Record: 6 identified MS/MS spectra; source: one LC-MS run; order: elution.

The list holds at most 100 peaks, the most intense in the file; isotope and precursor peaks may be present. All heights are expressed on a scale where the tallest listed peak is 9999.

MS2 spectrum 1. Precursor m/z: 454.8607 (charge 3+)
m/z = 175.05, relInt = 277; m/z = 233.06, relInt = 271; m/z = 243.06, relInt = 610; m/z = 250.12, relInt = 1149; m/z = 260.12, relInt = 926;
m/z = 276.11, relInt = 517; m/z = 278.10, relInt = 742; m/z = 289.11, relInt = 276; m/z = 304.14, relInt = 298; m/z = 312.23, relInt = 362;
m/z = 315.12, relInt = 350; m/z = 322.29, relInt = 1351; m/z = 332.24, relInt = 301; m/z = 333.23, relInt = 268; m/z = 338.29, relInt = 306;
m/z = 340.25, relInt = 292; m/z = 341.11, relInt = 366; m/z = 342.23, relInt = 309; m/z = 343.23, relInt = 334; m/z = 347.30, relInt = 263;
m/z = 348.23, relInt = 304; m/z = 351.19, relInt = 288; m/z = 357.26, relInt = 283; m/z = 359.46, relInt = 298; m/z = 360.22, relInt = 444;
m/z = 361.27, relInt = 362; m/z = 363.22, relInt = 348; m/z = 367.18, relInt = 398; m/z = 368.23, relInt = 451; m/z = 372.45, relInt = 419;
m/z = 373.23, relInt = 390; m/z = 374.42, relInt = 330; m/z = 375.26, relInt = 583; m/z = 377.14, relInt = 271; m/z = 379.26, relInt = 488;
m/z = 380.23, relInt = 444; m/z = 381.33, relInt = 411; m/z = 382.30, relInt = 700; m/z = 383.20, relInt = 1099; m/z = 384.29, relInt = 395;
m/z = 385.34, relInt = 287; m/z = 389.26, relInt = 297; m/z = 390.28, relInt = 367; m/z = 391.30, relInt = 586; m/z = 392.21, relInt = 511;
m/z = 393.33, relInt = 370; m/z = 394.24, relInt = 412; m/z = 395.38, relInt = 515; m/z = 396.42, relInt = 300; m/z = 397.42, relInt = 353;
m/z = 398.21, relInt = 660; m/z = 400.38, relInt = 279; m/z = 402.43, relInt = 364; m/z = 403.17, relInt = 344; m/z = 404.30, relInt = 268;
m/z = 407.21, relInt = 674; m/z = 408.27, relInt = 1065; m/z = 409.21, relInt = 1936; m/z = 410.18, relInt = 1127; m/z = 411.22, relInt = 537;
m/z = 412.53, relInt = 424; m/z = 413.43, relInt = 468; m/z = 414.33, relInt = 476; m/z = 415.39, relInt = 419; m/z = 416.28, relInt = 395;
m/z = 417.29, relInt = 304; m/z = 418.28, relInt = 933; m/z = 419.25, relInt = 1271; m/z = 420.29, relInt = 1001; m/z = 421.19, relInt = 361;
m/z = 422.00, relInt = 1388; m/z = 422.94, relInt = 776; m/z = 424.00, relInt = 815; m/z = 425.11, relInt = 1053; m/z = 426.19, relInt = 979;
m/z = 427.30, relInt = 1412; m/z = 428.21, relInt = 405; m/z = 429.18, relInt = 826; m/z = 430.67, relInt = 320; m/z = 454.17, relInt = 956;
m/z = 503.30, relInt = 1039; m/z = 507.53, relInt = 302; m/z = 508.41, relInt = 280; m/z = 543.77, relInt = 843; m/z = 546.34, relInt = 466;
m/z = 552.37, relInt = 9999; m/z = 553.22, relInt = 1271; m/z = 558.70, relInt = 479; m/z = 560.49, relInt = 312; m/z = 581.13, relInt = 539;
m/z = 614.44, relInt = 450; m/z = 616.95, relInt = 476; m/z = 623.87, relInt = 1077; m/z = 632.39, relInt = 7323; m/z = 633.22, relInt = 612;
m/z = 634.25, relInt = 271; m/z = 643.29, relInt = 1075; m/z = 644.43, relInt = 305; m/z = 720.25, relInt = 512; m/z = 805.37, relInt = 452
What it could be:
* VC[+57.0215]GEC[+57.0215]NPYAHR [99%]
Cleavages seen: 7 of 10; Protein: Succinate dehydrogenase subunit (TCDM_09797, V5B947); Measured neutral mass: 1361.560 Da
Ions assigned:
175.05 → y1
312.23 → y2
383.20 → y3
546.34 → y4
643.29 → y5
322.29 → y5++
552.37 → y9++
632.39 → y10++
422.00 → y10+++
260.12 → b2
720.25 → b6
409.21 → b7++
384.29 → y3 isotope
644.43 → y5 isotope

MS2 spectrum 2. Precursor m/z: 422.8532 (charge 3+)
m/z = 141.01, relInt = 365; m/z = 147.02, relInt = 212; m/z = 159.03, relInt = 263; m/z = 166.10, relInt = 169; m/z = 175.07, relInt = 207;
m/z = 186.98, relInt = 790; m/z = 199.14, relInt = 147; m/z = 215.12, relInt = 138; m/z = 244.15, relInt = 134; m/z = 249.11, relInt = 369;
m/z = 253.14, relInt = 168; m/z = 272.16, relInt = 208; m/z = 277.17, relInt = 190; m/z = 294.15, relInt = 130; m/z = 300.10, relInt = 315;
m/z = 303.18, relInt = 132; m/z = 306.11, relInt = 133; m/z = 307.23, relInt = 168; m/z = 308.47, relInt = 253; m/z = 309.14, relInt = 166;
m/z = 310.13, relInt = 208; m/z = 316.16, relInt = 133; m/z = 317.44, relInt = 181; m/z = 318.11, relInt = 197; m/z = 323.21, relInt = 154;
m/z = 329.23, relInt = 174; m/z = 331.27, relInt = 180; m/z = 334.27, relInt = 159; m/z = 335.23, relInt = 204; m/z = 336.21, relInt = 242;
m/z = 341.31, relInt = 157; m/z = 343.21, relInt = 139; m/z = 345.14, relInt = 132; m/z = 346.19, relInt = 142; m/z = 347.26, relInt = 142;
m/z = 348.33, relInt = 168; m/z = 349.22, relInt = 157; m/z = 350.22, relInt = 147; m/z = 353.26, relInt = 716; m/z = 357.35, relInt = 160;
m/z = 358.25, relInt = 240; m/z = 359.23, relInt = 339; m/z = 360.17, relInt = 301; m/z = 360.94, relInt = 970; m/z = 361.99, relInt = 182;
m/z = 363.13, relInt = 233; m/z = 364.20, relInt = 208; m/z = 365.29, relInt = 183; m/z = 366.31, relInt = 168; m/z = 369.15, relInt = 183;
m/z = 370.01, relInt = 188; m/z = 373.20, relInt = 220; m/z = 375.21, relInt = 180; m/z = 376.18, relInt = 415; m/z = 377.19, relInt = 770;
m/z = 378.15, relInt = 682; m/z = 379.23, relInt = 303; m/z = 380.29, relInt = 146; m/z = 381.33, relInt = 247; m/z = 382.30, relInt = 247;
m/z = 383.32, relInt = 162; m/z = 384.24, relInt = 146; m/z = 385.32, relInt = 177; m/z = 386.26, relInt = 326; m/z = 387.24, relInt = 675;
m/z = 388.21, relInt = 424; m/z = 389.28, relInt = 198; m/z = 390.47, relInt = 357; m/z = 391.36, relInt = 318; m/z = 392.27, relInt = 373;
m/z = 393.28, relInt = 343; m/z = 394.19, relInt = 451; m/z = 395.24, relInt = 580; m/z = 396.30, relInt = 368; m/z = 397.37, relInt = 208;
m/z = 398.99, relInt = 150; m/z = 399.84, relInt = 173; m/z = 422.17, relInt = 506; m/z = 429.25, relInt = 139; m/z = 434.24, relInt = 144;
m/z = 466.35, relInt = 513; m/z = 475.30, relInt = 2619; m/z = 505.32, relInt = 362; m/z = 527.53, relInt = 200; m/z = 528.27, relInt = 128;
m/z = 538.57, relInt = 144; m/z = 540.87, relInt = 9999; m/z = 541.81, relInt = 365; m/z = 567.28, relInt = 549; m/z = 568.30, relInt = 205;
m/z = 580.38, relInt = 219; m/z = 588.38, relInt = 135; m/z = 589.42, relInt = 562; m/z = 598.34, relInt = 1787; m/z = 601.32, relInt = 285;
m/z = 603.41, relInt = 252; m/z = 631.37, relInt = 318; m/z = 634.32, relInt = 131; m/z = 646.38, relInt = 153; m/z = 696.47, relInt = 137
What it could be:
* ADMEDAEAMKR [99%]
Cleavages seen: 5 of 10; Measured neutral mass: 1265.538 Da
Ions assigned:
175.07 → y1
505.32 → y4
475.30 → y8++
540.87 → y9++
360.94 → y9+++
598.34 → y10++
186.98 → b2
159.03 → a2

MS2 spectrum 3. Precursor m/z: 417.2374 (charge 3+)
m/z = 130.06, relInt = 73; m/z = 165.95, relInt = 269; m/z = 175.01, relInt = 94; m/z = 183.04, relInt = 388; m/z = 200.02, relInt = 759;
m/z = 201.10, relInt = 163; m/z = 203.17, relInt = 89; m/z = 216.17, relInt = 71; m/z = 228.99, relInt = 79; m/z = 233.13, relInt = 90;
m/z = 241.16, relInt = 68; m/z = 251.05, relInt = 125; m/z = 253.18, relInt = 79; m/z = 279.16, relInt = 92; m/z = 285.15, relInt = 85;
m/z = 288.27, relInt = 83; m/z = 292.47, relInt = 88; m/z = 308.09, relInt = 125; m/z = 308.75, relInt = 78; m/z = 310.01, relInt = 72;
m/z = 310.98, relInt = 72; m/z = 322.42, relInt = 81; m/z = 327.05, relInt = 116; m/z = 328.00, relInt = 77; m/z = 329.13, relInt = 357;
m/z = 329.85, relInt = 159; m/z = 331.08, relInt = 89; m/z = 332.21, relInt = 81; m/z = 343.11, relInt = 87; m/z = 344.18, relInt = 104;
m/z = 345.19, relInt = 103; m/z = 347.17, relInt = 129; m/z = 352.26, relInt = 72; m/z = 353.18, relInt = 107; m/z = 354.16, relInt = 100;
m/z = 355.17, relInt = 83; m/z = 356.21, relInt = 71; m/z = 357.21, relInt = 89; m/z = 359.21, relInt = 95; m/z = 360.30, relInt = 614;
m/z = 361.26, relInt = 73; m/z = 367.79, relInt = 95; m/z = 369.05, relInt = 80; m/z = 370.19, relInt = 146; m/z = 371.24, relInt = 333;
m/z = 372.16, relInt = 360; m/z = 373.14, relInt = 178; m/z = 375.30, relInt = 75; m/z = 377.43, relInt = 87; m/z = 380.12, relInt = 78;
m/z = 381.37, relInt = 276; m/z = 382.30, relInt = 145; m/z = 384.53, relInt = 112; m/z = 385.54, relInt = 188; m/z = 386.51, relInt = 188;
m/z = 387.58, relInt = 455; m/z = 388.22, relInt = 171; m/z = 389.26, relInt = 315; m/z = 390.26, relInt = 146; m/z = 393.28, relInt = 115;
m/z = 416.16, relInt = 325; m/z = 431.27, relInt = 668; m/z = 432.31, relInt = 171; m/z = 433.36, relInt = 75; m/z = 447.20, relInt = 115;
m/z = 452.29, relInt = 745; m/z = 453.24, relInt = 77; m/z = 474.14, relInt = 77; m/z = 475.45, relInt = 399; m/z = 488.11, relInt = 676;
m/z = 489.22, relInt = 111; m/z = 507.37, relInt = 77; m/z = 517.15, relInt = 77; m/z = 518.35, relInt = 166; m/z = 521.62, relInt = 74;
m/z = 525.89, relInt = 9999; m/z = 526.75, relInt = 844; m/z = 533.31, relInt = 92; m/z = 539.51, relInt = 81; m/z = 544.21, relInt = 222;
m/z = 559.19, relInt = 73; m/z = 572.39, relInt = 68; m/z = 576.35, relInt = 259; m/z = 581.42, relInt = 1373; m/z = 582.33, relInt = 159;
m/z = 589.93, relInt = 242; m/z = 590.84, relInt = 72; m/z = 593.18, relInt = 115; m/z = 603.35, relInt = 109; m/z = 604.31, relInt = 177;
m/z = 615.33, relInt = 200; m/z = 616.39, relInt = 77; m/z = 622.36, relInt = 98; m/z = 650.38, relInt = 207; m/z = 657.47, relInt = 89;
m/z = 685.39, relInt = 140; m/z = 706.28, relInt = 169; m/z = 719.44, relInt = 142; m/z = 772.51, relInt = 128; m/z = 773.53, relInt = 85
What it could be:
* AQFMDIIGVKK [99%]
Cleavages seen: 6 of 10; Protein: Paraflagellar rod protein 3 (TCDM_07792, V5BDW8); Measured neutral mass: 1248.690 Da
Ions assigned:
431.27 → y4
544.21 → y5
452.29 → y8++
525.89 → y9++
589.93 → y10++
200.02 → b2
488.11 → b9++
183.04 → b2-NH3
432.31 → y4 isotope

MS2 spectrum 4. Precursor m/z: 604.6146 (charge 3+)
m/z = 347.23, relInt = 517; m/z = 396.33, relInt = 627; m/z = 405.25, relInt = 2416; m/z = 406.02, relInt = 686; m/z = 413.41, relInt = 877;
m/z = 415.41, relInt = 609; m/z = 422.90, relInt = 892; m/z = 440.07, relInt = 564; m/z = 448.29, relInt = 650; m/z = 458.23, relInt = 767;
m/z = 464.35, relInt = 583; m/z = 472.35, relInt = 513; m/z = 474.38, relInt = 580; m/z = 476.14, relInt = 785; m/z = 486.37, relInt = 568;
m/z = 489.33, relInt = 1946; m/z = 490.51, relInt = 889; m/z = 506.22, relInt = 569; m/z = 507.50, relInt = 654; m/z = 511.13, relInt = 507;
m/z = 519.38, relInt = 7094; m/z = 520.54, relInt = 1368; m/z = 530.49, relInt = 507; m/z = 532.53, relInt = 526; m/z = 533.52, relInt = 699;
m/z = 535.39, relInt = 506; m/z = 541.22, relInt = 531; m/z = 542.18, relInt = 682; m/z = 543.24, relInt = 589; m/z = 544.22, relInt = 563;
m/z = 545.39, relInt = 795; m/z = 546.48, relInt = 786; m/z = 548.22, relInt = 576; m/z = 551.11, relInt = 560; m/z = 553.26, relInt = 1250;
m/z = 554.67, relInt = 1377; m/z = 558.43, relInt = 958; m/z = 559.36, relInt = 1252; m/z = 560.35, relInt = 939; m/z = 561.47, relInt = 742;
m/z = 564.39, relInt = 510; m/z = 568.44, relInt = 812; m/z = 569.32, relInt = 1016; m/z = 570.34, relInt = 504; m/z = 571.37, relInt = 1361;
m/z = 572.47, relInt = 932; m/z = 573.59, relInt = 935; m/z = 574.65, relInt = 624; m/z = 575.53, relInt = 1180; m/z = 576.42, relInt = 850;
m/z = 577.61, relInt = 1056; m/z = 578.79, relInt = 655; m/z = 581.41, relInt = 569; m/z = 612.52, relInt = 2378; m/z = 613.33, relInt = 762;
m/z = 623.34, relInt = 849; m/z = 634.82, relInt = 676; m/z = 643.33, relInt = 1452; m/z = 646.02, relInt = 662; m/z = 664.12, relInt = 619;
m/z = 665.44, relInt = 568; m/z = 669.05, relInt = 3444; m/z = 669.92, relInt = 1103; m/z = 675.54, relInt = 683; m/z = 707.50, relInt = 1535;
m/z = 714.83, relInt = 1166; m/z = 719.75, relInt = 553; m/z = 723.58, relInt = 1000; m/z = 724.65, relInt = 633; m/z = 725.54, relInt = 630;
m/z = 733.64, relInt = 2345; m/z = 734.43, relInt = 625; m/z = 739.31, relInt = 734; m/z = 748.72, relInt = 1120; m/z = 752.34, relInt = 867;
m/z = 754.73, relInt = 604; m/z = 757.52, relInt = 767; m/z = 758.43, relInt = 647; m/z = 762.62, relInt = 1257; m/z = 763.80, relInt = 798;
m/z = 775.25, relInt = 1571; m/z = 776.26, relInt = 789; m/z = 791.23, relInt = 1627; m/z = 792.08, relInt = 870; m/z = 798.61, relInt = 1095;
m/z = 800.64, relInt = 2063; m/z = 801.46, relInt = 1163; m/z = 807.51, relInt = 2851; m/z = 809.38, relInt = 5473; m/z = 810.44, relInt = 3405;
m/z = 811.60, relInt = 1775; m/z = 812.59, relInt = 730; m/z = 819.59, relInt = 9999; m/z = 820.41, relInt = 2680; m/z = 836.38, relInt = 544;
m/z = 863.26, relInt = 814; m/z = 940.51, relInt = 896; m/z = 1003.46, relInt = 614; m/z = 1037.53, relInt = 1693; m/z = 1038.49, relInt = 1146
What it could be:
* SSGDELWPMPIGEEHK [99%]
Cleavages seen: 8 of 15; Protein: Aminopeptidase (TCDM_05225, V5BNS5); Measured neutral mass: 1810.822 Da
Ions assigned:
809.38 → y7
940.51 → y8
1037.53 → y9
519.38 → y9++
612.52 → y10++
669.05 → y11++
733.64 → y12++
819.59 → y14++
863.26 → y15++
347.23 → b4
476.14 → b5
775.25 → b7
1003.46 → b9
776.26 → b7 isotope
810.44 → y7 isotope
1038.49 → y9 isotope

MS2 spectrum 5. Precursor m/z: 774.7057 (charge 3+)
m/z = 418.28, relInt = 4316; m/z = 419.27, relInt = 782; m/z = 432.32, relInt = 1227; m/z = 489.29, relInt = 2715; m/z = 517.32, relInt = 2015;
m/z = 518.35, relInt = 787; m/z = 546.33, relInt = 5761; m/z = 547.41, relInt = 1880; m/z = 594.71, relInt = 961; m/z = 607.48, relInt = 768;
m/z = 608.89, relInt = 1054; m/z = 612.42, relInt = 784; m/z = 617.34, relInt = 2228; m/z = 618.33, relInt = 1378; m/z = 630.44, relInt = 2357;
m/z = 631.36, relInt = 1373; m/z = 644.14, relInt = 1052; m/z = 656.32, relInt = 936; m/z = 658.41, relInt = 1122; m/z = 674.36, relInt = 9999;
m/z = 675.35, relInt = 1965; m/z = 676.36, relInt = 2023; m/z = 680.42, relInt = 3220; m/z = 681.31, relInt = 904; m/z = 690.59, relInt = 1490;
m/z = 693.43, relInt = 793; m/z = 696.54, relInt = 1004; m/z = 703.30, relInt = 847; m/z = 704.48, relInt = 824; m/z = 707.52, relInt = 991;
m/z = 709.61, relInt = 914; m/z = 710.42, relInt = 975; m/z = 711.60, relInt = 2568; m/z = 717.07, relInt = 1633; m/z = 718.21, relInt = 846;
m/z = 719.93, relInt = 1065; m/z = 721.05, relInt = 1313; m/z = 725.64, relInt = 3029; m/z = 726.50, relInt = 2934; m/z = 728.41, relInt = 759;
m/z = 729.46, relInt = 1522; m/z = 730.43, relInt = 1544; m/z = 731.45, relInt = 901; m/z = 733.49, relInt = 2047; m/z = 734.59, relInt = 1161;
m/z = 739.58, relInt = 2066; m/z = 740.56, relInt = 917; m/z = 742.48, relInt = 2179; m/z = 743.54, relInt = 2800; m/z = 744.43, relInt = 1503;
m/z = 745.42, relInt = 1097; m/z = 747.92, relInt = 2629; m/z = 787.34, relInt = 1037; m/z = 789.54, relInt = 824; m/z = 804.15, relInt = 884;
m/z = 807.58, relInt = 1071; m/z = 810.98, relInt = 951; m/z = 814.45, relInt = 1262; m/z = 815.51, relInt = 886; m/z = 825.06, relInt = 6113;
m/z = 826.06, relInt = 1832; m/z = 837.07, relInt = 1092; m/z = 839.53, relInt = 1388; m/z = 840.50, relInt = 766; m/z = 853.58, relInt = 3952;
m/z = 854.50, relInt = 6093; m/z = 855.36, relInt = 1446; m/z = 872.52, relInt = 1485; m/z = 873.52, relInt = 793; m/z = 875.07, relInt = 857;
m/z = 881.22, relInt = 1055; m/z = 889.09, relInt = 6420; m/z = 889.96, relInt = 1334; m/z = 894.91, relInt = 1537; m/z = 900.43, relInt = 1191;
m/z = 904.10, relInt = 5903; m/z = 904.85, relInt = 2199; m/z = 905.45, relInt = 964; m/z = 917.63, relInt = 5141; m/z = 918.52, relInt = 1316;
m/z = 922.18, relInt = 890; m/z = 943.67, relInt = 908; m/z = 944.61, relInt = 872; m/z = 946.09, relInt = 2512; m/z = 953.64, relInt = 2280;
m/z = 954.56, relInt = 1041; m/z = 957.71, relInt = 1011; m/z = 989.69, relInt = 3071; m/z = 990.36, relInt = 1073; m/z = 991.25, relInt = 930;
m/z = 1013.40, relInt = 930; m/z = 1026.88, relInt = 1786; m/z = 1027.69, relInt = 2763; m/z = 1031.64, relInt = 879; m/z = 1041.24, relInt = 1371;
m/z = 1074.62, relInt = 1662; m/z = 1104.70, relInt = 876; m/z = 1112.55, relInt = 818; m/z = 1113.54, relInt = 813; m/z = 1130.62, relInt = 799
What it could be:
* AYPMIDHTFDC[+57.0215]VVVGAGGSGLR [99%]
Cleavages seen: 10 of 21; Protein: Succinate dehydrogenase [ubiquinone] flavoprotein subunit, mitochondrial (TCDM_06962, V5BFJ9); Measured neutral mass: 2321.095 Da
Ions assigned:
432.32 → y4
489.29 → y5
546.33 → y6
617.34 → y7
674.36 → y8
872.52 → y10
747.92 → y15++
676.36 → b11++
725.64 → b12++
825.06 → b14++
853.58 → b15++
889.09 → b16++
917.63 → b17++
946.09 → b18++
989.69 → b19++
1074.62 → b21++
547.41 → y6 isotope
675.35 → y8 isotope
873.52 → y10 isotope

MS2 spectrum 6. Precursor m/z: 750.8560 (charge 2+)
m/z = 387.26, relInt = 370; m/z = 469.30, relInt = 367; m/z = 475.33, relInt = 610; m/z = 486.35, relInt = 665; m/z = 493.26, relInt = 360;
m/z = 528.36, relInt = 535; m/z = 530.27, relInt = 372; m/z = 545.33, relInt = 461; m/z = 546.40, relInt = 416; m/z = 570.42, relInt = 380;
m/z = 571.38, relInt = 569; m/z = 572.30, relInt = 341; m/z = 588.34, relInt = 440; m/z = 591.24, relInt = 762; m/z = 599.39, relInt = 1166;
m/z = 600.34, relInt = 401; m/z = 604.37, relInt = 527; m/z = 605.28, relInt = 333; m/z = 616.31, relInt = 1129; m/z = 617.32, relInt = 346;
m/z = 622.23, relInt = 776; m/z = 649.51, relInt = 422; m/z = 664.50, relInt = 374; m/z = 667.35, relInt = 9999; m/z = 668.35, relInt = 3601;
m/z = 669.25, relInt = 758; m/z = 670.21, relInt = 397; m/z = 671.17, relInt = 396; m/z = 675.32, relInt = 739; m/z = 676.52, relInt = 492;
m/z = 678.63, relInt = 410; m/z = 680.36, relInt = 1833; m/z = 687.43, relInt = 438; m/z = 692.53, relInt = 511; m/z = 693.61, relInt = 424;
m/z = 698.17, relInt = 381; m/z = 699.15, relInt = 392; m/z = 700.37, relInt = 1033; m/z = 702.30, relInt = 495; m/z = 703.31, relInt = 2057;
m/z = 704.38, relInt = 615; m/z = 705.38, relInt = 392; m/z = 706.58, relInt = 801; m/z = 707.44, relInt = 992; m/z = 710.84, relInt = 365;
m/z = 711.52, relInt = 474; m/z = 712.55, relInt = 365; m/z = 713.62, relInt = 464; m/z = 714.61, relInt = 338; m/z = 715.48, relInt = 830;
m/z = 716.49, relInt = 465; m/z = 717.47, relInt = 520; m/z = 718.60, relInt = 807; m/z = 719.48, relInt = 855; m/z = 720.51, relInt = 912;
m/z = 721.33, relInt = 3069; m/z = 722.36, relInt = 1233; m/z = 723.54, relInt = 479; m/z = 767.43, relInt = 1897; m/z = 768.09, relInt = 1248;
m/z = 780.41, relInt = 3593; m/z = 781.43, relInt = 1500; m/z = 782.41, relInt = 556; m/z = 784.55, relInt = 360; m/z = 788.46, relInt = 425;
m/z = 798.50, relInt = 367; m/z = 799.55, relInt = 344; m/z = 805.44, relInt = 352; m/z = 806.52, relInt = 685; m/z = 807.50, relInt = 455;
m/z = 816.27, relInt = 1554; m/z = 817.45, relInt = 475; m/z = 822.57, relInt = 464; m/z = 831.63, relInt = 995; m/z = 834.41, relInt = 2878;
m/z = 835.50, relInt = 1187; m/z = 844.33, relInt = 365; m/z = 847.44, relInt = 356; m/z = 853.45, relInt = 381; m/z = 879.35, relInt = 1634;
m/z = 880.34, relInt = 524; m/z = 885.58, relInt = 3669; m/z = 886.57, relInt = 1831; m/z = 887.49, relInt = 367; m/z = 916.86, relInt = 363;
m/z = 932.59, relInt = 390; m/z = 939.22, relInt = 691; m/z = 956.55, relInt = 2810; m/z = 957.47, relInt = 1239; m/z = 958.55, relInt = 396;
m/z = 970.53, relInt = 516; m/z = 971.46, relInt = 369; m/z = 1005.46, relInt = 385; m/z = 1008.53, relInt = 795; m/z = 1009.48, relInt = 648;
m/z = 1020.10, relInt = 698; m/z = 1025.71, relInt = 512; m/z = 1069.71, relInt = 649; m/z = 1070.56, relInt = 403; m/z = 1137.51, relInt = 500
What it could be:
* SFEEEVIPYMTR [99%]
Cleavages seen: 6 of 11; Protein: Oxidoreductase (TCDM_04274, V5B1P3); Measured neutral mass: 1499.697 Da
Ions assigned:
667.35 → y5
780.41 → y6
879.35 → y7
1008.53 → y8
1137.51 → y9
707.44 → y11++
493.26 → b4
622.23 → b5
721.33 → b6
834.41 → b7
703.31 → b6-H2O
668.35 → y5 isotope
704.38 → b6-H2O isotope
722.36 → b6 isotope
781.43 → y6 isotope
835.50 → b7 isotope
880.34 → y7 isotope
1009.48 → y8 isotope

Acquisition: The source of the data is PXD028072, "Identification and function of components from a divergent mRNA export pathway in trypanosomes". Sample source (organism): Trypanosoma cruzi Dm28c. Recorded for this sample: strain: Dm28c; genotype: wild type. Protease used: trypsin. Data were collected on LTQ Orbitrap XL ETD. Fragment m/z values are accurate only to about 0.5.